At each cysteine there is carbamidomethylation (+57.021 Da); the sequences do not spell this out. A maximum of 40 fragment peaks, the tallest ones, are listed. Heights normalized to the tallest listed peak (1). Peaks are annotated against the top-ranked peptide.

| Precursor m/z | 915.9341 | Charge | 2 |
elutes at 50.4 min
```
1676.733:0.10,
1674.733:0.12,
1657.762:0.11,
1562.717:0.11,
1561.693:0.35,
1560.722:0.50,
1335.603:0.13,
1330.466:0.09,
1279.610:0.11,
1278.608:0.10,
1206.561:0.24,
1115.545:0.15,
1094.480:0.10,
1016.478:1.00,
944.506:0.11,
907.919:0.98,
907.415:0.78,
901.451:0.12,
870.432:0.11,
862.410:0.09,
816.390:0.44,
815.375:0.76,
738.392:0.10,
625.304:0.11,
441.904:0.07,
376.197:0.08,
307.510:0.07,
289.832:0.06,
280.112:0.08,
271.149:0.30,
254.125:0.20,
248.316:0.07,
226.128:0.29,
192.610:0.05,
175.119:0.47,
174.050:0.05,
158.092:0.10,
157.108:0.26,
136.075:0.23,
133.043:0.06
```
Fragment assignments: y1 = 175.119 | y9 = 1206.561 | y10 = 1335.603 | y12 = 1560.722 | b2 = 271.149 | b5 = 625.304 | b6 = 738.392 | b7 = 901.451 | b8 = 1016.478 | b9 = 1115.545 | b10 = 1278.608 | y1-H2O = 157.108 | y1-NH3 = 158.092 | y3-NH3 = 376.197 | b2-NH3 = 254.125 | p-NH3^2 = 907.415 | imm. C(cam) = 133.043 | imm. Y = 136.075 | p-NH3^2+i = 907.919 | b10+i = 1279.610
Sequences that fit: {"RNPQELYDVYCFAR": "almost certain, 99%"}
PTMs: only the fixed ones | Calculated monoisotopic mass: 1829.8519 Da | Precursor mass error: +1.0 ppm | Bond coverage: 9 of 13 | From protein: Neurocan core protein (NCAN, O14594) | Position in protein: 243-256

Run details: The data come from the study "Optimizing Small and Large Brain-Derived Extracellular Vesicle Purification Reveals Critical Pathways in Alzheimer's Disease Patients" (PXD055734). Derived from Homo sapiens. Sample details: material: brain-derived extracellular vesicles (prefrontal cortex, post-mortem); clinical group: Alzheimer's disease; extract: enriched-small extracellular vesicles; brain dissociation enzyme: papain. The peptides come from proteins digested with trypsin. Precursors were fragmented using HCD; instrument: Q Exactive.